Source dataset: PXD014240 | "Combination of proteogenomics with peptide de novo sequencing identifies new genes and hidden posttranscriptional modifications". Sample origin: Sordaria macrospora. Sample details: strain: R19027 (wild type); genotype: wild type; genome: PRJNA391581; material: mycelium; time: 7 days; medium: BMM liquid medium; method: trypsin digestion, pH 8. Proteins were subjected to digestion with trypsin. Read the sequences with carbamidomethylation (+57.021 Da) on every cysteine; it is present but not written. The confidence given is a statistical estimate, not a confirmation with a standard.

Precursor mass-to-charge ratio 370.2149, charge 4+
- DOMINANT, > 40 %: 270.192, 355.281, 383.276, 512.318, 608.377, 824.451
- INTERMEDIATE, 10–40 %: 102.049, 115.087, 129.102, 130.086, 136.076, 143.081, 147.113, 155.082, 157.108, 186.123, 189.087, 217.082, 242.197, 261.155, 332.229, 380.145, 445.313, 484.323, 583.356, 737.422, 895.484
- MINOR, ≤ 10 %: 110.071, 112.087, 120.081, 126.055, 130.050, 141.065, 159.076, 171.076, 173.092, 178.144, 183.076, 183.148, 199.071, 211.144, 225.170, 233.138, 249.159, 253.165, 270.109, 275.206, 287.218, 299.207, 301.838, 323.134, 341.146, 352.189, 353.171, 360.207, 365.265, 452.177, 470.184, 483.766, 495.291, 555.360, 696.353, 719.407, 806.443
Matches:
1. RLIEAASEYLGKK: almost certain
Formula: C66H112N18O20; Monoisotopic mass: 1476.8300 Da; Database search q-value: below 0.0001; Protein match: Ribosome-associated complex subunit SSZ1 (SMACR_01370, A0A8S8ZW18); Neutral mass: 1476.830 Da; Residues whose order the peaks leave open: R1-L2
Assigned peaks: 383.276 [b3], 270.192 [b2], 824.451 [y7], 512.318 [b4], 608.377 [y5], 355.281 [a3], 332.229 [y3], 895.484 [y8], 242.197 [a2], 129.102 [y1-H2O], 737.422 [y6], 445.313 [y4], 186.123 [int. GK], 136.076 [Imm-Y], 115.087 [int. AA-CO], 583.356 [b5], 217.082 [int. SE], 189.087 [int. SE-CO], 147.113 [y1], 484.323 [a4], 143.081 [int. AA], 380.145 [int. SEY], 130.086 [y1-NH3], 159.076 [int. AS], 199.071 [int. SE-H2O], 555.360 [a5], 253.165 [b2-NH3], 275.206 [y2], 719.407 [y6-H2O], 299.207 [int. LGK], 806.443 [y7-H2O], 360.207 [y6-H2O++], 141.065 [int. AS-H2O], 112.087 [Imm-R-NH3], 495.291 [b4-NH3], 483.766 [y9++], 365.265 [b3-H2O]